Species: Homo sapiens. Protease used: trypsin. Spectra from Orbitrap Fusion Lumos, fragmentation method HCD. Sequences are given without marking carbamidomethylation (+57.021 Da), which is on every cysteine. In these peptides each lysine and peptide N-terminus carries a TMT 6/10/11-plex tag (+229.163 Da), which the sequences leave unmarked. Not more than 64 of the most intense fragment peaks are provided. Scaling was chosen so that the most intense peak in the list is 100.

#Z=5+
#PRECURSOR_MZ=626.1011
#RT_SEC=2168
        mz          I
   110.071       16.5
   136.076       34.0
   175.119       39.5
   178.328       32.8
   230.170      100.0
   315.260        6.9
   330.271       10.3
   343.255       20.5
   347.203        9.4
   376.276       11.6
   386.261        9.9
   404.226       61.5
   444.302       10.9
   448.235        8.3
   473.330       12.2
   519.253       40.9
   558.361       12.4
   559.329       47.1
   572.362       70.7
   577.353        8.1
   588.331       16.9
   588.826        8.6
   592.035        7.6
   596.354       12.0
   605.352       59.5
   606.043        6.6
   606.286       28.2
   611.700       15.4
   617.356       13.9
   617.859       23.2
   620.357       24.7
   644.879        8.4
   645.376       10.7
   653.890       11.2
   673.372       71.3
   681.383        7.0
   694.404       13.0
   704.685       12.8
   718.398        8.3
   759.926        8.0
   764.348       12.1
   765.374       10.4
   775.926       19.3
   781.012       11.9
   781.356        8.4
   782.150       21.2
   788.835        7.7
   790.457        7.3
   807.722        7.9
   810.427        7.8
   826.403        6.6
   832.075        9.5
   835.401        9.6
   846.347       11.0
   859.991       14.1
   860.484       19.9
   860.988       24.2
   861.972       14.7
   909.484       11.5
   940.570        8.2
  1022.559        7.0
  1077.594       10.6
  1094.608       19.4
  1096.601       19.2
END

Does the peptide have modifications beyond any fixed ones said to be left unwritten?
Yes, record deamidation on N19.

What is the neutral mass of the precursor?
In daltons, 3125.469, from (m/z − 1.00728) × 5.

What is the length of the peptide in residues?
23 residues long.

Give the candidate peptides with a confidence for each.
LTDNIKYEDCEDRHDGTSN(deam)GTAR
Match probability: 99%

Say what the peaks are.
imm. H 110.071
imm. Y 136.076
y_1 175.119
cleaved tag 230.170
a_1 315.260
b_1 343.255
y_3 347.203
y_4 404.226
b_2 444.302
y_5 519.253
b_3 559.329
b_6++ 572.362
y_6 606.286
b_7-NH3++ 645.376
b_7++ 653.890
b_4 673.372
y_8 764.348
b_9++ 775.926
y_18+++ 781.012

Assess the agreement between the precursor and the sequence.
The calculated m/z comes out at 626.1018, for an error of -1.1 ppm.

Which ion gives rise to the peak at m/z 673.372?
The signal at m/z 673.372 is annotated b_4: the first 4 residues (LTDN), charge 1+.